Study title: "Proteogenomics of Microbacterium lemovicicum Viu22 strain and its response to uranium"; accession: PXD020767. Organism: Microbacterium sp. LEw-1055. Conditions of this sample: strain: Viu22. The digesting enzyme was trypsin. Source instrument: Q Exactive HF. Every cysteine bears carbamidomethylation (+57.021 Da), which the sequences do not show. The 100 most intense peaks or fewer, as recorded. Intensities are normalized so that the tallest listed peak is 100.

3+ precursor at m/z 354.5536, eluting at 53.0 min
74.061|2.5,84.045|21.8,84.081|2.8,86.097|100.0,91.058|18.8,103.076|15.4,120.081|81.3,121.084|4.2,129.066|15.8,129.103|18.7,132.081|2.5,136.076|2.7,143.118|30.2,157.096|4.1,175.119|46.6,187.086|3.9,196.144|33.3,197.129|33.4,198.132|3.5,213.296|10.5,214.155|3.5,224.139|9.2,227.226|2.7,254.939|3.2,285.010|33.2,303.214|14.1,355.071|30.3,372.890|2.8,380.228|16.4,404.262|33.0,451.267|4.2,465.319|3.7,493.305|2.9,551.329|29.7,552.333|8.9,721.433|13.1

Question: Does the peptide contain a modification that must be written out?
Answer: Modifications to report: none.

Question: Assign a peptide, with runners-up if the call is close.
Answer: QIVGLFTKR, probability 99%

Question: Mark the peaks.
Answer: 74.061 [immonium T], 84.045 [immonium Q-17], 84.081 [immonium K-17], 86.097 [immonium L/I], 120.081 [immonium F], 121.084 [immonium F isotope], 129.103 [int VG-28], 157.096 [int VG], 175.119 [y1], 214.155 [a2], 224.139 [b2-18], 303.214 [y2], 380.228 [b4-18], 404.262 [y3], 551.329 [y4], 552.333 [y4 isotope], 721.433 [y6]

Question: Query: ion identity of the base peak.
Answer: The signal at m/z 86.097 is annotated immonium L/I: the immonium ion of leucine or isoleucine.

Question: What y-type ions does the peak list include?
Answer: y1, y2, y3, y4 and y6.

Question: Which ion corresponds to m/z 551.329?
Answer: The identity of the m/z 551.329 peak is y4: the last 4 residues (FTKR), charge 1+.

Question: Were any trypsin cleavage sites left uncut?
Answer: The missed-cleavage count is 1, with no cut after K8.